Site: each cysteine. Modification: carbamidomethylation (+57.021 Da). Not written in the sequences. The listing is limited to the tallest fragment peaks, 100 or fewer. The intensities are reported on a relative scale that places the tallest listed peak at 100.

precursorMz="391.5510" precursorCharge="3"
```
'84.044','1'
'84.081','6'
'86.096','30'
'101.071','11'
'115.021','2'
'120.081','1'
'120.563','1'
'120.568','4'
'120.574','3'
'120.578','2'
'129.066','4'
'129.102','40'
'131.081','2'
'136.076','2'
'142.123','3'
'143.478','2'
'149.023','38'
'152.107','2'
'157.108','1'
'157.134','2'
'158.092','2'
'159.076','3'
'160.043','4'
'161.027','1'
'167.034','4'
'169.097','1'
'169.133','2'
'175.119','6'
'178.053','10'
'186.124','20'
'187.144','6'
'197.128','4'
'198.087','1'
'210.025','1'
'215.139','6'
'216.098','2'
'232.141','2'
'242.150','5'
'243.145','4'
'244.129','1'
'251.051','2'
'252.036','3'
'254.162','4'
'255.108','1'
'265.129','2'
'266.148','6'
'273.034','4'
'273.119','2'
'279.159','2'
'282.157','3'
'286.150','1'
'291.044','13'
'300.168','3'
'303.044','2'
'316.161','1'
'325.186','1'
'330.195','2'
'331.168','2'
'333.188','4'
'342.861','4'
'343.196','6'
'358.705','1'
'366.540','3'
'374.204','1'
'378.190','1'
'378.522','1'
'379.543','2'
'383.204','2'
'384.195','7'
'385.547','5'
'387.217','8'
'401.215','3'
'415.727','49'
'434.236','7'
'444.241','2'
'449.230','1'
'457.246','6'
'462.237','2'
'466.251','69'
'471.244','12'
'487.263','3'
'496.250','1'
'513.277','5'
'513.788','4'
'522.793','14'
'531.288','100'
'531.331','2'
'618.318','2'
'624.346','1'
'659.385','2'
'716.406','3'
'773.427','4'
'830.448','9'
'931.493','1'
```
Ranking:
1. GALTGGGKPTTGR (prob. 0.99)
Modified residues: none; Precursor mass error: +0.2 ppm; Share of listed intensity explained: 66%; Cleavages seen: 11 of 12; Source protein: Chromosome condensation protein dpy-27 (dpy-27, P48996); Residues: 758-770; Organism: Caenorhabditis elegans; Measured neutral mass: 1171.631 Da; Peptide ends: one end was not made by the enzyme; Residues the ladder does not order: G1-A2
Ions assigned:
- y5, 531.288
- y10++, 466.251
- y9++, 415.727
- imm(L/I), 86.096
- int GK, 186.124
- y11++, 522.793
- a2, 101.071
- y9, 830.448
- y8++, 387.217
- y4, 434.236
- int LT-CO, 187.144
- int LT, 215.139
- y1, 175.119
- imm(K-NH3), 84.081
- y5++, 266.148
- b4, 343.196
- b3, 242.150
- y5-H2O, 513.277
- p-H2O+++, 385.547
- int LT-H2O, 197.128
- int GGK, 243.145
- y3, 333.188
- y8, 773.427
- y11-H2O++, 513.788
- b2, 129.066
- y7, 716.406
- int TG, 159.076
- int GGGK, 300.168
- int TGGG, 273.119
- y6, 659.385
- y6++, 330.195
- y2, 232.141
- y1-NH3, 158.092
- int TGG, 216.098
- int TG-CO, 131.081
- b8-H2O, 624.346
- b4-H2O, 325.186
- b7-H2O, 496.250
- y7++, 358.705
- int TGG-H2O, 198.087
- y3-NH3, 316.161
- y10, 931.493
- y1-H2O, 157.108

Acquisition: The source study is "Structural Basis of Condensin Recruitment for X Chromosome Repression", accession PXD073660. Taxonomy: Caenorhabditis elegans. Recombinant proteins cross-linked with 0.5 mM BS3, cross-linked bands excised from SDS-PAGE, in-gel trypsin digest; Vanquish Neo with 50 cm µPAC Neo column, 60 min gradient; Orbitrap Ascend DDA, stepped HCD. Conditions of this sample: treatment: BS3 cross-linking; dose: 0.5 mM BS3; extract: in-gel trypsin digest of cross-linked bands. The protease here was trypsin. The peptides were measured on Orbitrap Ascend.